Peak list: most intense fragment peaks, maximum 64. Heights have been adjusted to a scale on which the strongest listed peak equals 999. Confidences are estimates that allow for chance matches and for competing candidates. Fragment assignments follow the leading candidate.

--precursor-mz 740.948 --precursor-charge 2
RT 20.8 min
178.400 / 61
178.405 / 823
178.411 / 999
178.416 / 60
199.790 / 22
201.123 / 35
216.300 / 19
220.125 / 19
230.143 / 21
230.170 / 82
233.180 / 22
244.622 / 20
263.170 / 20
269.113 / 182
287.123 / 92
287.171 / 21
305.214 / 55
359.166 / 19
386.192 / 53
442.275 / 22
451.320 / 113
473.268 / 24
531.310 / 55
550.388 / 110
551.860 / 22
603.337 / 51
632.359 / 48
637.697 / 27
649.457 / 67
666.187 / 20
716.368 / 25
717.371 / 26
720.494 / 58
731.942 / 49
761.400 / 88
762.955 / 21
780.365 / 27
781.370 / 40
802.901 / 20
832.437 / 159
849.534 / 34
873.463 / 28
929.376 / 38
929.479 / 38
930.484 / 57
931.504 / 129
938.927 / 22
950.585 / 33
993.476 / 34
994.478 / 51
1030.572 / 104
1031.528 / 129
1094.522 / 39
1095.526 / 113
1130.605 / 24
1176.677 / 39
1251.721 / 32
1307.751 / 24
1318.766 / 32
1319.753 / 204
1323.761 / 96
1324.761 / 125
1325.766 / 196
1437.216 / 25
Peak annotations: y1 451.320, y2 550.388, y3 649.457, y4 720.494, y5 849.534, y6 950.585, b2 531.310, b3 632.359, b4 761.400, b5 832.437, b6 931.504, b7 1030.572, p-18(2+) 731.942, tag ion 305.214
Candidates:
#1 [+304.2071]-PETEAVVK[+304.2071]: 0.99
Elemental formula: C54[13C]14H115N11[15N]4O20 | Theoretical neutral mass: 1479.8794 Da | Bond coverage: 6 of 7 | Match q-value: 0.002 | Species: Homo sapiens | Order taken from the database: P1-E2

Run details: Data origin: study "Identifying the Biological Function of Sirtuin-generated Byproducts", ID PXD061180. Source organism: Homo sapiens. Experimental condition: strain: HCT116; material: cell lysate; extract: soluble fraction after 48-58 °C heat gradient; multiplexed treatments: water control, O-acetyl-ADP-ribose, ADP-ribose, nicotinamide, NAD, AMP (1 mM each). The sample was digested using trypsin. Spectra were acquired by HCD fragmentation; the instrument was Orbitrap Fusion Lumos.